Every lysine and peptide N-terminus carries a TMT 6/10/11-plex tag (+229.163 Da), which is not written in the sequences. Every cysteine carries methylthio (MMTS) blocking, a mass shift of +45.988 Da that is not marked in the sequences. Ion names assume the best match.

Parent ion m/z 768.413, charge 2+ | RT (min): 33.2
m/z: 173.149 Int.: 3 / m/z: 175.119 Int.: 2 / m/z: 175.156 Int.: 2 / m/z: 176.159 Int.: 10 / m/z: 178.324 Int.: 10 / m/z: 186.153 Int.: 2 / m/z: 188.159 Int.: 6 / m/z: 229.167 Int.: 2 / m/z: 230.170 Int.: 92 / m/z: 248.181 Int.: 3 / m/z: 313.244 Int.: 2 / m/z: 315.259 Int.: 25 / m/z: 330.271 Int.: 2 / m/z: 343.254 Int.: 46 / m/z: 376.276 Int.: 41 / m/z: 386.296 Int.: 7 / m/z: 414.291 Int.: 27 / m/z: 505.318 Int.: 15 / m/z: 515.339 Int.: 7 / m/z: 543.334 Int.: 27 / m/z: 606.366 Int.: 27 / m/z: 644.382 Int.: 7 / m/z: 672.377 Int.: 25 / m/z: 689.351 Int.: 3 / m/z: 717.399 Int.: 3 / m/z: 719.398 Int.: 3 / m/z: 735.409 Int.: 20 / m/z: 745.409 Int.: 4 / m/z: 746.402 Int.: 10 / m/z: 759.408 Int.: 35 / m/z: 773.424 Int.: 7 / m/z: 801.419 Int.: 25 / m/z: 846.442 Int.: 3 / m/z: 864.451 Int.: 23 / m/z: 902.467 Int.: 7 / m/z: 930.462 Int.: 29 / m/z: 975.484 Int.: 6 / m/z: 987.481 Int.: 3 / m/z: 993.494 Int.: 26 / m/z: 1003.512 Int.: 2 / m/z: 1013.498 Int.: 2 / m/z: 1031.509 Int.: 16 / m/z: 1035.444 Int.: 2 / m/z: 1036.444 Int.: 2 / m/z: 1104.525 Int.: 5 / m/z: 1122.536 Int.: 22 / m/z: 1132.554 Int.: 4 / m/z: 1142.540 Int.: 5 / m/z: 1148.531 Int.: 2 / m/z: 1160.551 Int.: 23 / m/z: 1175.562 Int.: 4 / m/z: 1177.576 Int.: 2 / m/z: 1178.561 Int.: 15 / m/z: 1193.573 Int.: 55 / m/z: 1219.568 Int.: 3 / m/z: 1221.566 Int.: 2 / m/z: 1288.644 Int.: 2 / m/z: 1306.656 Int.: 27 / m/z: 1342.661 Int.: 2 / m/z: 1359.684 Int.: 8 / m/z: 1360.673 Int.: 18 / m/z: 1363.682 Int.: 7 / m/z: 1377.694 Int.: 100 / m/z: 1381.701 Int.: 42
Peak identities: y1 (376.276) | y2 (505.318) | y3 (606.366) | y4 (735.409) | y5 (864.451) | y6 (993.494) | y7 (1122.536) | y8 (1193.573) | b1 (343.254) | b2 (414.291) | b3 (543.334) | b4 (672.377) | b5 (801.419) | b6 (930.462) | b7 (1031.509) | b8 (1160.551) | y4-H2O (717.399) | y5-H2O (846.442) | y6-H2O (975.484) | y7-H2O (1104.525) | y8-H2O (1175.562) | b7-H2O (1013.498) | b8-H2O (1142.540) | a1 (315.259) | a2 (386.296) | a3 (515.339) | a4 (644.382) | a5 (773.424) | a6 (902.467) | a7 (1003.512) | a8 (1132.554) | p-H2O++ (759.408) | whole tag (230.170)
ID: LAQ(+0.98)EEETEK (0.99)
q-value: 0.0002
Species: Mus musculus
Observed mass: 1534.811 Da
Order not fixed by the main ion series: none

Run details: Sampled organism(s): Mus musculus. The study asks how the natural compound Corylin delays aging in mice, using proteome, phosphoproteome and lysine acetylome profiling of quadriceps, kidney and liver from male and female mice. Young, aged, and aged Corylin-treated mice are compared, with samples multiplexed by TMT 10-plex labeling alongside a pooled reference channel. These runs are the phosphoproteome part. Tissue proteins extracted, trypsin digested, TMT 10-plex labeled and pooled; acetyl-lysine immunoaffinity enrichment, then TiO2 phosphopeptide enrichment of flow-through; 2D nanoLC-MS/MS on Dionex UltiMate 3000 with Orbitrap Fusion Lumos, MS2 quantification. Recorded for this sample: strain: C57BL/6J; material: quadriceps muscle; extract: TiO2 phosphopeptide enrichment (acetyl-lysine flow-through); sex: female; mixed groups: young, aged, aged + Corylin, pooled reference. The protease used was trypsin. Acquisition was done on Orbitrap Fusion Lumos.